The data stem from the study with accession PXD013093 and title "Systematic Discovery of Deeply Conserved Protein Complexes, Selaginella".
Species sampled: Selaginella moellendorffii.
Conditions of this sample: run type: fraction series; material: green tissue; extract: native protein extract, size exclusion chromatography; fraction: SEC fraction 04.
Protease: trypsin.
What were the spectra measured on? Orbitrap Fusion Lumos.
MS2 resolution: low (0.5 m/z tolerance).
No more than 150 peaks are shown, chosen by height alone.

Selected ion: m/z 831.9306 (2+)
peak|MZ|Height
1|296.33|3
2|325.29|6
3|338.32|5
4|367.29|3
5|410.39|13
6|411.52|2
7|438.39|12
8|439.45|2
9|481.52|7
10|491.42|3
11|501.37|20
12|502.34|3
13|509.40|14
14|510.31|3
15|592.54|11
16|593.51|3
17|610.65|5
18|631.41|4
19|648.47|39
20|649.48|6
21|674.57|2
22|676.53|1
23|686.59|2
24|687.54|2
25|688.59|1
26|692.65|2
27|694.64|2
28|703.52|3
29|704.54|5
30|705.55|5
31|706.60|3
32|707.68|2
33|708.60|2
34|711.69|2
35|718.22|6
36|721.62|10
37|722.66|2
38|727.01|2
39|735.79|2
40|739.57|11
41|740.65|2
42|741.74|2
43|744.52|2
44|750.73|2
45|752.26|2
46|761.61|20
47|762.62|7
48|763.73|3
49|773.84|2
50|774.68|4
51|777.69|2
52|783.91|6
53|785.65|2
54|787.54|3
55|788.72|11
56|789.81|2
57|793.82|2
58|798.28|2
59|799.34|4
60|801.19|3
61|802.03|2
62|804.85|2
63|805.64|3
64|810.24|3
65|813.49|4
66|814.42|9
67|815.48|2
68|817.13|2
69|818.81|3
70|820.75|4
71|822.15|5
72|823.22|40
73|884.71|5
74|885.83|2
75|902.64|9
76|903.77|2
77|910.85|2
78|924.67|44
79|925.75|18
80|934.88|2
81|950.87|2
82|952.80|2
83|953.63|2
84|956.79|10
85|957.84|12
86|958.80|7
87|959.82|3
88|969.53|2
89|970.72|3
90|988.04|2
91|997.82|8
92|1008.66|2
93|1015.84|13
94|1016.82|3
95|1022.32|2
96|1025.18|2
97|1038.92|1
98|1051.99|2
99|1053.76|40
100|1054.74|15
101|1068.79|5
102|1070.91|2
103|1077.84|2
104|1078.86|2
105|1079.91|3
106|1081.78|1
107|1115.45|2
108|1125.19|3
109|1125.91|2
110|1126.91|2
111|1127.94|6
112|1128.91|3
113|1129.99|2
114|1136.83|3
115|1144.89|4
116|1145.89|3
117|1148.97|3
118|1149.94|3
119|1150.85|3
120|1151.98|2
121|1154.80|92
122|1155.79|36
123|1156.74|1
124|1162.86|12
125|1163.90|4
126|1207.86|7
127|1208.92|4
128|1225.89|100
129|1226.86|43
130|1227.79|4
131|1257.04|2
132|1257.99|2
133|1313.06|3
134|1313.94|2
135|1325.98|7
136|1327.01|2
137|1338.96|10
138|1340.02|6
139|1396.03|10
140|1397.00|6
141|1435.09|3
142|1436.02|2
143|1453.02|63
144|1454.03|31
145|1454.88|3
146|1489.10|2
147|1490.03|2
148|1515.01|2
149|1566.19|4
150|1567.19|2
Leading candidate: PLGGLATEYLFYYR [very strong]
Mods: none
Monoisotopic mass: 1661.8453 Da
Precursor error: +0.8 ppm
Share of listed intensity explained: 76%
Bond coverage: 12 of 13
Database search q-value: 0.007
Precursor neutral mass: 1661.847 Da
Annotated peaks:
325.29	b4
338.32	y2
410.39	a5
438.39	b5
439.45	b5 13C
481.52	a6
491.42	b6-H2O
501.37	y3
502.34	y3 13C
509.40	b6
510.31	b6 13C
592.54	b7-H2O
593.51	b7-H2O 13C
610.65	b7
631.41	y4-NH3
648.47	y4
649.48	y4 13C
721.62	b8-H2O
722.66	b8-H2O 13C
739.57	b8
740.65	b8 13C
761.61	y5
762.62	y5 13C
823.22	precursor-H2O^2
884.71	b9-H2O
885.83	b9-H2O 13C
902.64	b9
903.77	b9 13C
924.67	y6
925.75	y6 13C
997.82	b10-H2O
1015.84	b10
1016.82	b10 13C
1053.76	y7
1054.74	y7 13C
1136.83	y8-H2O
1144.89	b11-H2O
1145.89	b11-H2O 13C
1154.80	y8
1155.79	y8 13C
1162.86	b11
1163.90	b11 13C
1207.86	y9-H2O
1208.92	y9-H2O 13C
1225.89	y9
1226.86	y9 13C
1325.98	b12
1327.01	b12 13C
1338.96	y10
1340.02	y10 13C
1396.03	y11
1397.00	y11 13C
1453.02	y12
1454.03	y12 13C
1489.10	b13
1490.03	b13 13C